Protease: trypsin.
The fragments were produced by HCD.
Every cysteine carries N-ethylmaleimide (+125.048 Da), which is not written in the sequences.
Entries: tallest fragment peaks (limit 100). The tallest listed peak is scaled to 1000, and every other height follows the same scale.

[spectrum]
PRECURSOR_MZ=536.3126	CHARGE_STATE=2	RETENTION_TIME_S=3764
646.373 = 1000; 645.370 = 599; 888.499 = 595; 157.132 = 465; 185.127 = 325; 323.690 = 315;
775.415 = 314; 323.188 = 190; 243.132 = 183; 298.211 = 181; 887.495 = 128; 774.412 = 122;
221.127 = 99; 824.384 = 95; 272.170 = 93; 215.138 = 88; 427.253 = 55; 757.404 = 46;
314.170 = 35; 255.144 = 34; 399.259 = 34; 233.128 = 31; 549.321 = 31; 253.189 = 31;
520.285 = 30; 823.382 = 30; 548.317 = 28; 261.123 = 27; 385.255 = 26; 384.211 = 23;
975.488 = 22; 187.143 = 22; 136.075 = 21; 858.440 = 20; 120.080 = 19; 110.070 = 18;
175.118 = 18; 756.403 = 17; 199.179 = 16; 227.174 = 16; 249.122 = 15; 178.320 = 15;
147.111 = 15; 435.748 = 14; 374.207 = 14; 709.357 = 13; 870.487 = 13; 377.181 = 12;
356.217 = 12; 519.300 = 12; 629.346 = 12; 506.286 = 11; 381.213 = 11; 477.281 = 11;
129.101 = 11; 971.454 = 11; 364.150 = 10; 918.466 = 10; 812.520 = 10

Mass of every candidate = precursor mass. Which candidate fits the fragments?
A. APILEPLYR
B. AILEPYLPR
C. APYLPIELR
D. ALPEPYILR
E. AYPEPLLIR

The answer is B, AILEPYLPR.

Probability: 99%
Interpreted peaks: 175.118 (y1), 272.170 (y2), 385.255 (y3), 548.317 (y4), 645.370 (y5), 323.188 (y5^2+), 774.412 (y6), 887.495 (y7), 185.127 (b2), 298.211 (b3), 427.253 (b4), 255.144 (y2-NH3), 756.403 (y6-H2O), 157.132 (a2), 399.259 (a4), 199.179 (internal IL-CO), 215.138 (internal LE-CO), 227.174 (internal IL), 233.128 (internal PY-CO), 243.132 (internal LE), 261.123 (internal PY), 356.217 (internal ILE), 374.207 (internal PYL), 136.075 (immonium Y)